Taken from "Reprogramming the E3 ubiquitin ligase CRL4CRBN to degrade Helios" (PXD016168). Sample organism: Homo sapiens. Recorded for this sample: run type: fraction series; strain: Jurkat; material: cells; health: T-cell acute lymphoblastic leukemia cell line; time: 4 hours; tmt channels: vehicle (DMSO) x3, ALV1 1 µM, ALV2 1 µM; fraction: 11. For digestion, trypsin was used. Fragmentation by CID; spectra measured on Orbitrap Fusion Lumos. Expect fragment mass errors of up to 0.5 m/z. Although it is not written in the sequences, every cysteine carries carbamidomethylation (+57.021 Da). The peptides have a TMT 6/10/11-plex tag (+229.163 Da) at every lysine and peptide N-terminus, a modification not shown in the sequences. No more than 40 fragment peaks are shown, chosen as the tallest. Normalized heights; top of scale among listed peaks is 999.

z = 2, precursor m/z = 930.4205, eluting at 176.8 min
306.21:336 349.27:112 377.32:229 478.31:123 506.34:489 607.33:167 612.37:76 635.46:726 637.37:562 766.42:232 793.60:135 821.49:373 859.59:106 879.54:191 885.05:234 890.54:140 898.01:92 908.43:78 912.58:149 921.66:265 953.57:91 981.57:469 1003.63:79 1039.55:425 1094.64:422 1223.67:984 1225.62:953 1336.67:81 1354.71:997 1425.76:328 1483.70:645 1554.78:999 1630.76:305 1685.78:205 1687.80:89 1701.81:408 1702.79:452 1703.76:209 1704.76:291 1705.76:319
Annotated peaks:
306.21 y(2)
637.37 y(5)
766.42 y(6)
879.54 y(7)
1039.55 y(8)
1225.62 y(9)
1483.70 y(11)
377.32 b(1)
635.46 b(3)
821.49 b(4)
981.57 b(5)
1094.64 b(6)
1223.67 b(7)
612.37 b(7)++
1425.76 b(9)
1554.78 b(10)
1685.78 b(11)
349.27 a(1)
478.31 a(2)
607.33 a(3)
793.60 a(4)
953.57 a(5)
506.34 y(4) or b(2)
1336.67 b(8)-H2O or y(10)-H2O
1354.71 y(10) or b(8)
921.66 precursor-H2O++
Ranked matches:
1) FEEWCIEMAEMR [99%]
Modified residues: only the fixed ones
Matched intensity: 78%
Cleavages seen: 9 of 11
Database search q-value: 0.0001
Source protein: Ubiquitin carboxyl-terminal hydrolase 48 (USP48, Q86UV5)
Species: Homo sapiens
Observed mass: 1858.826 Da